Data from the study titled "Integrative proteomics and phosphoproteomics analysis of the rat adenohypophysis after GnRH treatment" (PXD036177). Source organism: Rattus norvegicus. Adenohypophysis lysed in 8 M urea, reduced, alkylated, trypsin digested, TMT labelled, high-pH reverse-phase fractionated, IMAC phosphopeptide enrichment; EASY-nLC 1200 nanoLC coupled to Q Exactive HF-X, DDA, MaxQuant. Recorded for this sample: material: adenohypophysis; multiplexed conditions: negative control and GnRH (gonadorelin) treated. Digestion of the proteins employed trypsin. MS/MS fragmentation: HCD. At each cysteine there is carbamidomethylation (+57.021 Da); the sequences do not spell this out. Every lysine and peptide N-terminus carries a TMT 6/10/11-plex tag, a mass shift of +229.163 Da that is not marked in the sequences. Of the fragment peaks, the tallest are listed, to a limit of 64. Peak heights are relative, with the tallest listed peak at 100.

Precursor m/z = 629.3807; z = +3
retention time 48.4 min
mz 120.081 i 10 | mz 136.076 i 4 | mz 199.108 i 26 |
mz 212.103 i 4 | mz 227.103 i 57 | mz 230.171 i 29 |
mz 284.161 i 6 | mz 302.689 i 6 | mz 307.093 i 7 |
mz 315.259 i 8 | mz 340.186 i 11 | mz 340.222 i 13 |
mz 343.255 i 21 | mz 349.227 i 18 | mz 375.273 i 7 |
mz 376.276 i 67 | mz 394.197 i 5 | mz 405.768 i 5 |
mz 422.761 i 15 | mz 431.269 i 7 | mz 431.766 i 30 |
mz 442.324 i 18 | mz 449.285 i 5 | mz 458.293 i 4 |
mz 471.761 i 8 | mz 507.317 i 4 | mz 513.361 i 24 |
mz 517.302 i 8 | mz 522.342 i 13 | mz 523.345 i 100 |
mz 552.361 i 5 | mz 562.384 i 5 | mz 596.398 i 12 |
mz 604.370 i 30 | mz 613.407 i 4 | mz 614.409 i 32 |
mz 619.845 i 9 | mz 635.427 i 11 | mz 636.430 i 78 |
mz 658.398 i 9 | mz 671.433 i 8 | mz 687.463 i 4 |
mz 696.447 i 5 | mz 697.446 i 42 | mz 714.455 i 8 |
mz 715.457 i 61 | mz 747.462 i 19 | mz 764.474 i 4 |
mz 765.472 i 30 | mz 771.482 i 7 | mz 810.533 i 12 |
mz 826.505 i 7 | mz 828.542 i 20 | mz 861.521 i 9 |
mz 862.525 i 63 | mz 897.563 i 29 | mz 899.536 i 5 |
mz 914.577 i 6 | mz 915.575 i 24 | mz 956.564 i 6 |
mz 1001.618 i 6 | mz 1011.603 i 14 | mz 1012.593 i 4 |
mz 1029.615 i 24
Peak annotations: y1 +K at 376.276; y2 +M at 507.317; y3 +P at 604.370; y3^2 at 302.689; b1 +I at 343.255; b2 +V at 442.324; b4 +DT at 658.398; b5 +I at 771.482; b6 +Q at 899.536; b7 +G at 956.564; a1 at 315.259; cleaved tag at 230.171
Likeliest peptide: IVDTIQGLNVPMK
Conf.: 0.99
Modifications: only the fixed ones | Chemical formula: C79[13C]8H150N18[15N]2O23S | Explained intensity: 18% | Bond coverage: 9 of 12 | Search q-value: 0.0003 | Taxon: Rattus norvegicus | Residues whose order the peaks leave open: D3-T4, L8-V10